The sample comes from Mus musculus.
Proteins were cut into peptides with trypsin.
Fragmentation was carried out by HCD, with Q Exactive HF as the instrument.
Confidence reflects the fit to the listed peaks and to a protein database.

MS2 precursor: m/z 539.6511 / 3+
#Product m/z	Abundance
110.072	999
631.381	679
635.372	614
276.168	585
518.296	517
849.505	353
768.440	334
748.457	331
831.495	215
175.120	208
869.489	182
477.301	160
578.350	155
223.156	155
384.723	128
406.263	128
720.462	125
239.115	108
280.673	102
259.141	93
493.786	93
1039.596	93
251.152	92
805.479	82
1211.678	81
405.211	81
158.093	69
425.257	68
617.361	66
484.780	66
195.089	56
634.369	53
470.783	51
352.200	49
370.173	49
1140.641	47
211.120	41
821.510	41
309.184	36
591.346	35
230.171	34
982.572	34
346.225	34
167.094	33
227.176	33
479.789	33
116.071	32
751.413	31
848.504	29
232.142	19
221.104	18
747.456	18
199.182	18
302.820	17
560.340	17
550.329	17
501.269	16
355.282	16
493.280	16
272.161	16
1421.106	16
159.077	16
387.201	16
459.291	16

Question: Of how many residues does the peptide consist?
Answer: The peptide is 12 residues long.

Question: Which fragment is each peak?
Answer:
y1	175.120
y2	276.168
y3	405.211
y4	518.296
y5	631.381
y6	768.440
y6^2	384.723
y7	869.489
y8	982.572
y9	1039.596
y10	1140.641
y11	1211.678
b1	406.263
b2	477.301
b3	578.350
b4	635.372
b5	748.457
b6	849.505
b7^2	493.786
b8^2	550.329
y1-NH3	158.093
y2-NH3	259.141
y3-H2O	387.201
y4-NH3	501.269
y6-NH3	751.413
b2-H2O	459.291
b3-H2O	560.340
b4-H2O	617.361
b6-H2O	831.495
b7-H2O^2	484.780
a5	720.462
a6	821.510
internal TG	159.077
internal II-CO	199.182
internal TH-CO	211.120
internal TH-H2O	221.104
internal HI-CO	223.156
internal II	227.176
internal TH	239.115
internal HI	251.152
internal TGL	272.161
internal LTH	352.200
internal HIIE	493.280
immonium H	110.072

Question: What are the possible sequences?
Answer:
1. [+304.2071]-TATGLTHIIETR: confident, 99%

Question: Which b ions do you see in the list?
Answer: b1, b2, b3, b4, b5, b6, b7 and b8.

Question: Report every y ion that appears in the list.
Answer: y1, y2, y3, y4, y5, y6, y7, y8, y9, y10 and y11.

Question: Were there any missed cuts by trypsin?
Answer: No site was missed.

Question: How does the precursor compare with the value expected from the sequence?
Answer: theoretical_mz=539.6479; error=+6.0 ppm.